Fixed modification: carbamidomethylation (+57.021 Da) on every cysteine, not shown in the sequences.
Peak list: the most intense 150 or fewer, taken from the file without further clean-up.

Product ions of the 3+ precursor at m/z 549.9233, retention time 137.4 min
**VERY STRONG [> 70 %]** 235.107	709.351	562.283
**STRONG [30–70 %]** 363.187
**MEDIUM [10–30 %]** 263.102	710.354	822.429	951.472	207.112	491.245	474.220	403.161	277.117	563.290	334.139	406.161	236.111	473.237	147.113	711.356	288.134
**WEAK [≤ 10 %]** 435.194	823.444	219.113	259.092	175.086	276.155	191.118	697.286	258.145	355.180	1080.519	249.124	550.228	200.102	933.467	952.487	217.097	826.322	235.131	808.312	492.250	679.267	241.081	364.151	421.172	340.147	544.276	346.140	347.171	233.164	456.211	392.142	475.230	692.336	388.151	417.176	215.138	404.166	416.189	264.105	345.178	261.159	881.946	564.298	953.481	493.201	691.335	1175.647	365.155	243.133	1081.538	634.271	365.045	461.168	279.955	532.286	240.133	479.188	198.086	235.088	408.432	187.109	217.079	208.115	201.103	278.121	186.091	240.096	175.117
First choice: DFASFEELFAQSEK (0.99)
Mods: none; Chemical formula: C75H106N16O26; Theoretical neutral mass: 1646.7464 Da; Precursor mass error: +1.0 ppm; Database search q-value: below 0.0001; Order not shown by the fragments: D1-F2
Peak annotations:
- 147.113: y1+
- 191.118: internal FA-CO
- 200.102: internal AQ
- 215.138: internal EL-CO
- 219.113: internal FA
- 233.164: internal LF-CO
- 235.107: a2+
- 236.111: a2+ isotope
- 241.081: internal EE-H2O
- 243.133: internal EL
- 249.124: internal FE-CO
- 258.145: y2-H2O+
- 259.092: internal EE
- 261.159: internal LF
- 263.102: b2+
- 264.105: b2+ isotope
- 276.155: y2+
- 277.117: internal FE
- 278.121: internal FE isotope
- 334.139: b3+
- 345.178: y3-H2O+
- 346.140: internal SFE-H2O
- 347.171: internal FAQ
- 355.180: y6++
- 363.187: y3+
- 364.151: internal SFE
- 388.151: internal FEE-H2O
- 403.161: b4-H2O+
- 404.166: b4-H2O+ isotope
- 406.161: internal FEE
- 421.172: b4+
- 473.237: y4-H2O+
- 474.220: y4-NH3+
- 491.245: y4+
- 492.250: y4+ isotope
- 544.276: y5-H2O+
- 562.283: y5+
- 563.290: y5+ isotope
- 564.298: y5+ 2nd isotope
- 679.267: b6-H2O+
- 691.335: y6-H2O+
- 697.286: b6+
- 709.351: y6+
- 710.354: y6+ isotope
- 711.356: y6+ 2nd isotope
- 808.312: b7-H2O+
- 822.429: y7+
- 826.322: b7+
- 933.467: y8-H2O+
- 951.472: y8+
- 1080.519: y9+

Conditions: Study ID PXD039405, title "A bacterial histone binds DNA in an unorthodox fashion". Enzymatic digestion was performed using trypsin. Fragmentation technique: HCD.